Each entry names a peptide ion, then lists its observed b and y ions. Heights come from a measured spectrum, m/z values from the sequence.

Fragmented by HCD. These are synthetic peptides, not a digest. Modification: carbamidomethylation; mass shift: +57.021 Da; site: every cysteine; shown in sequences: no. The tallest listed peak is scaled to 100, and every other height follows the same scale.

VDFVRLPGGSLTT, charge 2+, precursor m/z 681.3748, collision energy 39
120.066/63.6 = y1
215.103/56.5 = b2
221.113/100.0 = y2
362.171/43.4 = b3
365.716/1.0 = b6^2
461.239/8.1 = b4
500.793/1.0 = y10^2
514.780/4.0 = b10^2
617.341/65.7 = b5
632.325/9.1 = y7
730.425/19.2 = b6
745.409/1.0 = y8
884.499/9.1 = b8
901.510/12.1 = y9
941.520/16.2 = b9
1000.579/51.5 = y10
1028.552/57.6 = b10
1141.636/13.1 = b11
1147.647/7.1 = y11
1262.674/4.0 = y12

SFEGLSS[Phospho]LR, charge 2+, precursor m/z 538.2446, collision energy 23
175.119/8.0 = y1
235.108/86.0 = b2
288.203/10.0 = y2
364.150/30.0 = b3
421.194/26.0 = y7^2
455.201/12.0 = y3
494.729/10.0 = y8^2
534.256/14.0 = b5
542.233/44.0 = y4
621.288/2.0 = b6
655.317/14.0 = y5
712.339/100.0 = y6
841.382/88.0 = y7

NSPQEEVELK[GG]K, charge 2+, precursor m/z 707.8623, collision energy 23
147.113/3.0 = y1
202.082/5.0 = b2
389.251/3.0 = y2
502.335/3.0 = y3
556.236/2.0 = b5
607.325/100.0 = y9^2
631.377/4.0 = y4
650.841/11.0 = y10^2
685.279/1.0 = b6
730.446/3.0 = y5
784.347/2.0 = b7
859.488/3.0 = y6
913.390/1.0 = b8
988.531/4.0 = y7
1026.474/1.0 = b9
1116.589/1.0 = y8
1213.642/8.0 = y9
1268.612/3.0 = b10

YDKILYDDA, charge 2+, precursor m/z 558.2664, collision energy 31
205.082/100.0 = y2
279.098/53.0 = b2
320.109/25.0 = y3
407.193/38.0 = b3
456.229/13.0 = b7^2
483.172/9.0 = y4
513.743/16.0 = b8^2
520.277/85.0 = b4
633.361/76.0 = b5
796.424/32.0 = b6
837.435/29.0 = y7
911.451/28.0 = b7
952.462/28.0 = y8
1026.478/19.0 = b8

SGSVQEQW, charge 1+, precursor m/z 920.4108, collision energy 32
205.097/66.2 = y1
232.093/100.0 = b3
331.161/71.8 = b4
333.156/69.0 = y2
459.220/59.1 = b5
588.262/71.8 = b6

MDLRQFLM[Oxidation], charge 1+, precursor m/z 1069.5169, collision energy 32
166.053/2.1 = y1
247.075/4.2 = b2
279.137/2.1 = y2
360.159/4.2 = b3
516.260/20.8 = b4
644.318/4.2 = b5
791.387/6.2 = b6
823.449/100.0 = y6
904.471/25.0 = b7

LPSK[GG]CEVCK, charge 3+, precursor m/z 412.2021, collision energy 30
147.113/30.0 = y1
211.144/12.0 = b2
307.143/72.0 = y2
406.212/30.0 = y3
469.215/7.0 = y6^2
512.731/12.0 = y7^2
535.254/22.0 = y4
561.258/100.0 = y8^2
695.285/45.0 = y5
937.423/12.0 = y6
1024.455/20.0 = y7

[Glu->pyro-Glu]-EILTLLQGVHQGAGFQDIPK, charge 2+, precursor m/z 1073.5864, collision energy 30
147.113/7.0 = y1
244.166/100.0 = y2
338.207/6.0 = b3
357.250/18.0 = y3
439.255/29.0 = b4
472.277/8.0 = y4
552.339/22.0 = b5
599.304/6.0 = y11^2
665.423/19.0 = b6
741.378/6.0 = y14^2
804.425/8.0 = y7
850.503/18.0 = b8
854.462/7.0 = y16^2
904.986/10.0 = y17^2
932.484/26.0 = y9
949.572/7.0 = b9
1060.542/18.0 = y10
1086.631/14.0 = b10
1197.601/29.0 = y11
1214.689/14.0 = b11
1296.670/8.0 = y12
1353.691/26.0 = y13
1481.750/8.0 = y14
1594.834/8.0 = y15
1789.923/21.0 = b17
1903.007/15.0 = b18

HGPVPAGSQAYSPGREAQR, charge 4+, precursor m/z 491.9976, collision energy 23
244.634/6.0 = b5^2
280.153/4.5 = b6^2
308.664/9.0 = b7^2
352.180/9.0 = b8^2
378.860/3.0 = y10^3
391.209/49.2 = b4
416.209/4.5 = b9^2
421.546/6.0 = y11^3
450.557/7.5 = y12^3
450.736/17.9 = y8^2
451.728/11.9 = b10^2
488.244/4.5 = b15^3
525.594/13.4 = y15^3
532.268/76.1 = y9^2
559.299/14.9 = b6
567.786/100.0 = y10^2
616.320/22.4 = b7
631.815/41.8 = y11^2
675.331/7.5 = y12^2
703.352/9.0 = b8
703.842/20.9 = y13^2
739.361/6.0 = y14^2
831.411/6.0 = b9
902.448/3.0 = b10

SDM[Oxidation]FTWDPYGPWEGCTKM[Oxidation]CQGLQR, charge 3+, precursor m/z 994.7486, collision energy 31
175.119/21.0 = y1
203.066/4.0 = b2
303.178/9.0 = y2
350.102/74.0 = b3
473.283/14.0 = y4
497.170/11.0 = b4
598.218/17.0 = b5
677.805/12.0 = y11^2
742.326/6.0 = y12^2
761.372/19.0 = y6
883.892/23.0 = y14^2
908.408/12.0 = y7
912.403/47.0 = y15^2
993.935/12.0 = y16^2
1036.503/6.0 = y8
1042.461/100.0 = y17^2
1099.974/23.0 = y18^2
1137.550/6.0 = y9
1193.014/9.0 = y19^2
1243.538/8.0 = y20^2
1297.581/6.0 = y10
1354.602/19.0 = y11
1483.645/8.0 = y12
1823.799/4.0 = y15

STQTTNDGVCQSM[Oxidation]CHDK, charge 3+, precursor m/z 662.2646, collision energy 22
189.087/26.0 = b2
317.146/6.8 = b3
418.193/9.6 = b4
519.241/1.4 = b5
541.197/5.5 = y8^2
619.242/9.6 = y10^2
676.755/6.8 = y11^2
733.776/20.5 = y12^2
784.300/41.1 = y13^2
834.824/100.0 = y14^2
898.853/64.4 = y15^2
1081.386/2.7 = y8

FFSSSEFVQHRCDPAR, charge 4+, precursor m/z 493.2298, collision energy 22
295.144/8.0 = b2
343.209/4.0 = y3
429.212/2.0 = y10^3
456.217/2.0 = y7^2
501.237/5.0 = y12^3
520.246/3.0 = y8^2
559.258/100.0 = y14^3
569.780/4.0 = y9^2
608.281/27.0 = y15^3
643.315/4.0 = y10^2
707.836/2.0 = y11^2
751.352/8.0 = y12^2
794.868/4.0 = y13^2
838.384/2.0 = y14^2

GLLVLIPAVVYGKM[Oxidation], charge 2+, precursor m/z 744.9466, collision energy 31
166.053/2.0 = y1
171.113/9.0 = b2
284.197/65.0 = b3
294.148/5.0 = y2
351.170/15.0 = y3
383.265/50.0 = b4
440.733/6.0 = y8^2
496.349/51.0 = b5
497.276/1.0 = y9^2
514.233/25.0 = y4
609.433/9.0 = b6
613.301/12.0 = y5
712.370/4.0 = y6
783.407/2.0 = y7
880.460/100.0 = y8
993.544/24.0 = y9
1106.628/19.0 = y10
1205.696/7.0 = y11

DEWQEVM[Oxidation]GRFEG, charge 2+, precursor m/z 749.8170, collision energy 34
205.082/3.0 = y2
245.077/61.0 = b2
352.150/7.0 = y3
356.658/1.0 = y6^2
406.192/4.0 = y7^2
431.156/39.0 = b3
508.251/14.0 = y4
534.743/3.0 = y9^2
559.215/15.0 = b4
565.273/100.0 = y5
627.782/3.0 = y10^2
688.257/21.0 = b5
712.308/73.0 = y6
787.326/4.0 = b6
811.377/65.0 = y7
940.419/80.0 = y8
1068.478/43.0 = y9
1147.484/4.0 = b9
1254.557/5.0 = y10